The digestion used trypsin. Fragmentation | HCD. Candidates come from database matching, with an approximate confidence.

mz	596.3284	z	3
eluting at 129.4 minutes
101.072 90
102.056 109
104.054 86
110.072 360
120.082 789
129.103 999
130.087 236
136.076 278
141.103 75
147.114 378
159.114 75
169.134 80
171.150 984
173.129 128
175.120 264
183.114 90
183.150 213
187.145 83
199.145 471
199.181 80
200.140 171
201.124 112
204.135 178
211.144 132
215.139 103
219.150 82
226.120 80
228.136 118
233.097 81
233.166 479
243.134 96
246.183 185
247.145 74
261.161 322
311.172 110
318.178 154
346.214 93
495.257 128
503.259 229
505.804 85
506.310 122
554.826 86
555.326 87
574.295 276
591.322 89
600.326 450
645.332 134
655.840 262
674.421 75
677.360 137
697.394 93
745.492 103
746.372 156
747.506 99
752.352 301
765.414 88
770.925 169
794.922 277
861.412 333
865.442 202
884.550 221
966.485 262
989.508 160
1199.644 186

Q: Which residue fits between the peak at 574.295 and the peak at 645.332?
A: For a gap of 71.037, the match is alanine (A), with residue mass 71.037.

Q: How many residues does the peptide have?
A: Residue count: 17.

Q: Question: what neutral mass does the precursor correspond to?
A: M = (m/z − 1.00728) × 3 = 1785.963 Da.

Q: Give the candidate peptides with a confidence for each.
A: VVFLEPLKDTAAGQNGK (secure, 99%)

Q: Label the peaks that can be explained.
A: y1-H2O+ = 129.103; a2+ = 171.150; imm. F = 120.082; internal FL-CO = 233.166; b2+ = 199.145; y12++ = 600.326; y1+ = 147.114; y9+ = 861.412; internal FL = 261.161; y15++ = 794.922; y6+ = 574.295; y13-H2O++ = 655.840; y1-NH3+ = 130.087; y5+ = 503.259; internal PL-CO = 183.150; y12+ = 1199.644; y2+ = 204.135; y10+ = 989.508; y3+ = 318.178; y7+ = 645.332; internal PL = 211.144; y10++ = 495.257; imm. E = 102.056; internal LE-CO = 215.139; internal LE = 243.134; b3+ = 346.214; imm. Q = 101.072; y12-H2O++ = 591.322; internal VF-CO = 219.150; internal VF = 247.145